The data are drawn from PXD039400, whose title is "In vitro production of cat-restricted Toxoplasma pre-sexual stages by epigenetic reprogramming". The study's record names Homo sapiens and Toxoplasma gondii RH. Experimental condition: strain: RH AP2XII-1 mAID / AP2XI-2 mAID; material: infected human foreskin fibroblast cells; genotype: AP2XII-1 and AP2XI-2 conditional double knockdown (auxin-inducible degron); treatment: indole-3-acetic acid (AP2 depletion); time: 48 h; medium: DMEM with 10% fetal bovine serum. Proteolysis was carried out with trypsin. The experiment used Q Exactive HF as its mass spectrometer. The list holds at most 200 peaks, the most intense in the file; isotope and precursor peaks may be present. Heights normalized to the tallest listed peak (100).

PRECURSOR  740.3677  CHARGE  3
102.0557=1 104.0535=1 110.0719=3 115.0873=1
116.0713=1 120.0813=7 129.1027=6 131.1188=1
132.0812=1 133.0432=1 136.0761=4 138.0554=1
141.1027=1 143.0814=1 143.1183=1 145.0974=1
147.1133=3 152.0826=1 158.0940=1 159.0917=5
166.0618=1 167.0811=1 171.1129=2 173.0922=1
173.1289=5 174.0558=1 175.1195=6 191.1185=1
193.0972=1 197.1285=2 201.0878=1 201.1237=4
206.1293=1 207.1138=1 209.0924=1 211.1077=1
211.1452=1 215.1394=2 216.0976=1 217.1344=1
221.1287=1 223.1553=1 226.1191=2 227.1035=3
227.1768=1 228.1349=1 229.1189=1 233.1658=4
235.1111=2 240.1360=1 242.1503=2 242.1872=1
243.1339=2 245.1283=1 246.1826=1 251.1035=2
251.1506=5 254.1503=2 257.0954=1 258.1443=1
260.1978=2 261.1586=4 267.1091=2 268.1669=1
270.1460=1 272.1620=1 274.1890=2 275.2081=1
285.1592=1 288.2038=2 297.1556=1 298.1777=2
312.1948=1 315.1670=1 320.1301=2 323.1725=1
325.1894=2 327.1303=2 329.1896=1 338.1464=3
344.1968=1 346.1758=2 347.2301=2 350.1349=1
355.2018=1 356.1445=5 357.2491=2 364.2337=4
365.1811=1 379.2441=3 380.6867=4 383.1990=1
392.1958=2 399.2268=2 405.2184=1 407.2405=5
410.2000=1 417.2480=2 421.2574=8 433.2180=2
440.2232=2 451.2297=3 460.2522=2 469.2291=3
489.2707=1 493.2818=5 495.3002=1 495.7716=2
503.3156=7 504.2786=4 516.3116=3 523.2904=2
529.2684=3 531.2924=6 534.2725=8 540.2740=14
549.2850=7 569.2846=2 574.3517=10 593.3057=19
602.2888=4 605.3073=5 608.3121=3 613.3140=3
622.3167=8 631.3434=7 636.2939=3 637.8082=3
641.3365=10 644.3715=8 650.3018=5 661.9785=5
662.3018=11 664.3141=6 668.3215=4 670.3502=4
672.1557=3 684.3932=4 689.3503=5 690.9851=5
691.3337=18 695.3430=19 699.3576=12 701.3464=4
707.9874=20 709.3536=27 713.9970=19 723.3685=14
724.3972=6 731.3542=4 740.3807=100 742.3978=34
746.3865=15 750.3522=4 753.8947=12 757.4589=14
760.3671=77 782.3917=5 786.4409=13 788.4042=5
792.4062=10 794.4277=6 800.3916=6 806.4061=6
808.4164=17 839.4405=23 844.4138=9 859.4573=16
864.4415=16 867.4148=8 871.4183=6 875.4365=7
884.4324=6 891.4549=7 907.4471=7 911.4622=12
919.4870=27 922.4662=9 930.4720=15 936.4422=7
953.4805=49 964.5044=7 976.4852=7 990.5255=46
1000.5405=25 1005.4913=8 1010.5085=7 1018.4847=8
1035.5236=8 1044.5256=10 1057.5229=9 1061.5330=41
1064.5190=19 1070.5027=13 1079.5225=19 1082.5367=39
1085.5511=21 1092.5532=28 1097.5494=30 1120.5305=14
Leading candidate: LHIEESPLAM[Oxidation]ENVFGDFVR
Probability correct: 99%
Other contenders: -
Mods: oxidation on M10
Error: +3.8 ppm
Intensity explained: 24%
Backbone bonds with an ion: 15 of 18
Source protein: Brix domain-containing protein (BN1205_052570, B9QHC0)
Protein's organism: Toxoplasma gondii
Measured neutral mass: 2218.081 Da
Peak labels:
953.4805  y8
990.5255  b9
1082.5367  y9
919.4870  b8
709.3536  b6
839.4405  y7
593.3057  y5
1064.5190  y9-H2O
691.3337  b6-H2O
421.2574  y3
622.3167  b5
120.0813  imm. F
806.4061  b7
175.1195  y1
788.4042  b7-H2O
493.2818  b4
251.1506  b2
731.3542  b13-H2O++
364.2337  b3
110.0719  imm. H
569.2846  b10++
495.7716  b9++
298.1777  int(SPL)
274.1890  y2
346.1758  b6-H2O++
460.2522  b8++
297.1556  y5++
223.1553  a2
104.0535  imm. M
158.0940  y1-NH3
102.0557  imm. E